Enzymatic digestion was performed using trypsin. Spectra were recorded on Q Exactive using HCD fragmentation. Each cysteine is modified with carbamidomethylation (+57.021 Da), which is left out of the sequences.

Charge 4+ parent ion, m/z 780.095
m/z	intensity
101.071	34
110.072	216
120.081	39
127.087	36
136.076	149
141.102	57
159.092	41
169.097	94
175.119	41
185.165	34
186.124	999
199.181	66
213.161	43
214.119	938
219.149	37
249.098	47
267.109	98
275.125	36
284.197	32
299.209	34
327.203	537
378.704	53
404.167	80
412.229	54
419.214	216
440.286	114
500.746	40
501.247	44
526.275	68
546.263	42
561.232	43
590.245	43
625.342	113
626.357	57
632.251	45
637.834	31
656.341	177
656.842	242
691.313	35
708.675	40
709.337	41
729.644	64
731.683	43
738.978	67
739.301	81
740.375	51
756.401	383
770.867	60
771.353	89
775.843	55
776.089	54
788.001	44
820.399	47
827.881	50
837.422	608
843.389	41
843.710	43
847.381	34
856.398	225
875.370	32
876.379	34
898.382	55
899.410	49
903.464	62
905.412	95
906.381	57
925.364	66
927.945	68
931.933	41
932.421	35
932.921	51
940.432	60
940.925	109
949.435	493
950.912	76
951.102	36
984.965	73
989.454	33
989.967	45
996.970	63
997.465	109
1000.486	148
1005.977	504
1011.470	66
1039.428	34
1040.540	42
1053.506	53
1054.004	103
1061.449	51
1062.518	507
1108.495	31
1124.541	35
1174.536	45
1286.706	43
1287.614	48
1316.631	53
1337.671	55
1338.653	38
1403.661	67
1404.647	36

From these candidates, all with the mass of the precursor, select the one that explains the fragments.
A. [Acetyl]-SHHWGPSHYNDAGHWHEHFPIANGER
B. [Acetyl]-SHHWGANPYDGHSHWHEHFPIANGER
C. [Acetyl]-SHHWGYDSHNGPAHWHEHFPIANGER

It is C, [Acetyl]-SHHWGYDSHNGPAHWHEHFPIANGER. Ion types: b and y; matched: 16 for A, 16 for B and 22 for C.

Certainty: firm
Assigned peaks: y_1 175.12, y_5 546.26, y_7 756.40, y_7++ 378.70, y_8 903.46, y_9 1040.54, y_16++ 927.95, y_17++ 984.97, y_18++ 1053.51, y_19+++ 731.68, y_22+++ 843.39, y_23+++ 905.41, y_24+++ 951.10, b_2 267.11, b_3 404.17, b_4 590.25, b_7 925.36, b_10++ 632.25, b_15++ 906.38, b_17++ 1039.43, b_18+++ 738.98, b_19+++ 788.00, b_2-H2O 249.10, parent-NH3++++ 775.84, immonium H 110.07, immonium F 120.08, immonium Y 136.08, immonium W 159.09, parent-NH3++++ M+1 776.09, y_18++ M+1 1054.00